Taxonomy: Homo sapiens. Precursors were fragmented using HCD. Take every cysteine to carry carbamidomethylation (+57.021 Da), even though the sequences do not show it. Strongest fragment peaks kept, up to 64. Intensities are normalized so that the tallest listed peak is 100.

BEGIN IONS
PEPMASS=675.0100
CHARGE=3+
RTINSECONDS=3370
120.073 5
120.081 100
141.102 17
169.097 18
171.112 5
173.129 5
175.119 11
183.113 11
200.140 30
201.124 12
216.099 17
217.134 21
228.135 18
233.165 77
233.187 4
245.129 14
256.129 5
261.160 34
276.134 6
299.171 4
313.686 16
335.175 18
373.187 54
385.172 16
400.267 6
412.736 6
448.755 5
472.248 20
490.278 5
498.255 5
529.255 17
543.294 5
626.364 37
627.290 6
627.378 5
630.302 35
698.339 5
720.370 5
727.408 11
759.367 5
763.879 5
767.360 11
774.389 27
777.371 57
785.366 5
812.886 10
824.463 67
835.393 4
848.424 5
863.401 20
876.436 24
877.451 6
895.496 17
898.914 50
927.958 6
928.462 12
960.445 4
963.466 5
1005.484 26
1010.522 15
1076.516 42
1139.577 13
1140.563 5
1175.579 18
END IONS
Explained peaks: {"175.12": "y1", "400.27": "y3", "626.36": "y5", "313.69": "y5²⁺", "727.41": "y6", "824.46": "y7", "412.74": "y7²⁺", "895.50": "y8", "1010.52": "y9", "1139.58": "y10", "927.96": "y17²⁺", "963.47": "y18²⁺", "169.10": "b2", "256.13": "b3", "385.17": "b4", "498.26": "b5", "627.29": "b6", "698.34": "b7", "785.37": "b8", "876.44": "b17²⁺", "767.36": "b8-H2O", "141.10": "a2", "228.14": "a3", "928.46": "y17²⁺ M+1"}
Proposed peptide: PASEIEASVEDAPTPEKPR (confidence 0.90)
PTMs: none
Protein match: SWI/SNF complex subunit SMARCC2 (SMARCC2, Q8TAQ2)
Protein positions: 217-235
Protein's organism: Homo sapiens